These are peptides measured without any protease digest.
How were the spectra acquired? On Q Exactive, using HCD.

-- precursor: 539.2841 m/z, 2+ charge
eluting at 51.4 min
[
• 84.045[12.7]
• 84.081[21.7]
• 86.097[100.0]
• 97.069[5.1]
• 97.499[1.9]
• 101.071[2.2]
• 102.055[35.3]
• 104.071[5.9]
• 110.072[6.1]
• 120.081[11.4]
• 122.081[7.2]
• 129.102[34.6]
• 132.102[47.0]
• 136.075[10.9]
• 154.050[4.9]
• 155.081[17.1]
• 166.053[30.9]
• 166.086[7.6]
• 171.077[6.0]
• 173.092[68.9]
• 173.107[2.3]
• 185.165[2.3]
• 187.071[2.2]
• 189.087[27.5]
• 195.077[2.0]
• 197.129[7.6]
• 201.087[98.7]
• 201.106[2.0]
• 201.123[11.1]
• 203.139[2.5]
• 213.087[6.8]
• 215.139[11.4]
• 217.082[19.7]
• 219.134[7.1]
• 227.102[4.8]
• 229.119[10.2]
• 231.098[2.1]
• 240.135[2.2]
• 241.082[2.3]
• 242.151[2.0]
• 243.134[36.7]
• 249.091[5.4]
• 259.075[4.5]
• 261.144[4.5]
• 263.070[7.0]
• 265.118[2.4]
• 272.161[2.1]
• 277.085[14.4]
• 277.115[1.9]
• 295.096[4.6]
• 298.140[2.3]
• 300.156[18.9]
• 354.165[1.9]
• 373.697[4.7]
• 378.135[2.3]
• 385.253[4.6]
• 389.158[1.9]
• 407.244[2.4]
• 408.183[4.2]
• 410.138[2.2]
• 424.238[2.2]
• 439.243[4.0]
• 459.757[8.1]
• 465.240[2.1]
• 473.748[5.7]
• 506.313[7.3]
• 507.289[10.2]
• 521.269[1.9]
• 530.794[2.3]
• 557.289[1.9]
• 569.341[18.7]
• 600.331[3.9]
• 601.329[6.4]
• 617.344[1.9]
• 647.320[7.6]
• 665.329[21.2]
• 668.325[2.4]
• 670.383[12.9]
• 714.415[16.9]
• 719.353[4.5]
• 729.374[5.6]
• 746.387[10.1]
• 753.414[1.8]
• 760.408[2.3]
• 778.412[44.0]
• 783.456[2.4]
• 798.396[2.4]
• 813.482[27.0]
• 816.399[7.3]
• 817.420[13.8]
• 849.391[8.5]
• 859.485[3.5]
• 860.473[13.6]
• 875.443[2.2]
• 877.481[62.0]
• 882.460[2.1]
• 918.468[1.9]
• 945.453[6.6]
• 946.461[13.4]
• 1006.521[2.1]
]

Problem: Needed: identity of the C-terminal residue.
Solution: Leucine or isoleucine [L/I].

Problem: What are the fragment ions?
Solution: 132.102 [y1 +L], 261.144 [y2 +E], 408.183 [y3 +M(ox)], 665.329 [y5 +RT], 778.412 [y6 +L], 877.481 [y7 +V], 439.243 [y7^2], 1006.521 [y8 +E], 201.087 [b2 +AE], 300.156 [b3 +V], 569.341 [b5 +LR], 670.383 [b6 +T], 817.420 [b7 +M(ox)], 946.461 [b8 +E], 243.134 [y2-H2O], 601.329 [y5-CH4SO], 647.320 [y5-H2O], 714.415 [y6-CH4SO], 760.408 [y6-H2O], 813.482 [y7-CH4SO], 407.244 [y7-CH4SO^2], 173.092 [a2], 272.161 [a3], 918.468 [a8], 201.123 [int. EV-CO], 229.119 [int. EV], 249.091 [int. TM(ox)], 259.075 [int. M(ox)E-H2O], 277.085 [int. M(ox)E], 378.135 [int. TM(ox)E], 84.045 [immonium E-H2O], 86.097 [immonium L/I], 102.055 [immonium E]

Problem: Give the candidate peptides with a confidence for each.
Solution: AEVLRTM(ox)EL (confidence 0.99)

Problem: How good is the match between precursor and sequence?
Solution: Computed m/z 539.2841, giving 0.0 ppm error.

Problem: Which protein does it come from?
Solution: Charged multivesicular body protein 4a (CHMP4A, Q9BY43), residues 100 to 108.

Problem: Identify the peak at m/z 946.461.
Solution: The peak at m/z 946.461 belongs to b8, i.e. the first 8 residues (AEVLRTME), charge 1+.